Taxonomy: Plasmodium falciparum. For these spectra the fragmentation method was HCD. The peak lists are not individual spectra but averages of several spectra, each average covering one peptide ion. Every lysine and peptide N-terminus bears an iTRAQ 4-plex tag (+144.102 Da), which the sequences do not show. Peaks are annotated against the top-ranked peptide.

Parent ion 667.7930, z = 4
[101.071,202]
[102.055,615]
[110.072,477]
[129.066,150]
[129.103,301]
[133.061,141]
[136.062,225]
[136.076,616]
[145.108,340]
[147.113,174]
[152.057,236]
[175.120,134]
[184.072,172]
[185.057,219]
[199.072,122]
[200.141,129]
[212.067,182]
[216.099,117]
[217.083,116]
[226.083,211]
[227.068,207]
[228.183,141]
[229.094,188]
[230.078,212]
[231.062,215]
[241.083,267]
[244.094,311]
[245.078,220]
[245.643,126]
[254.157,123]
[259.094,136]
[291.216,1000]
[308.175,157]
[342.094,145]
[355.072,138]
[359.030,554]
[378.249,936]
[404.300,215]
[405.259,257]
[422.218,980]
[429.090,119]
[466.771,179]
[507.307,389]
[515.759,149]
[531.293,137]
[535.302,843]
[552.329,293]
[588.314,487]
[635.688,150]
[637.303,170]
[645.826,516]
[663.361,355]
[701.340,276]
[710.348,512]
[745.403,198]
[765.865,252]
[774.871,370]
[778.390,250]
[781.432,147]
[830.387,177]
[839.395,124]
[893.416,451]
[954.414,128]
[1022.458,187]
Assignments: 101.071: imm(Q); 102.055: imm(E); 136.076: imm(Y); 145.108: whole tag; 216.099: int(QD-CO); 217.083: int(DE-CO); 227.068: int(DE-H2O); 230.078: int(DN); 231.062: int(DD); 241.083: int(EE-H2O); 244.094: int(QD); 245.078: int(DE); 259.094: int(EE); 291.216: y1; 308.175: b1; 378.249: y2; 422.218: b2; 466.771: y7-H3PO4 2+; 507.307: a3; 515.759: y7 2+; 531.293: y8-H3PO4 2+; 535.302: b3; 588.314: y9-H3PO4 2+; 637.303: y9 2+; 645.826: y10-H3PO4 2+; 663.361: b4; 710.348: y11-H3PO4 2+; 774.871: y12-H3PO4 2+; 778.390: b5; 839.395: y13-H3PO4 2+; 893.416: b6; 954.414: y15-H3PO4 2+; 1022.458: b7
Shortlist:
* YNIQDDEEEDNETIRS(+79.97)DSK	70%
* YNIQDDEEEDNET(+79.97)IRSDSK	30%
Same sequence; the site is what is uncertain.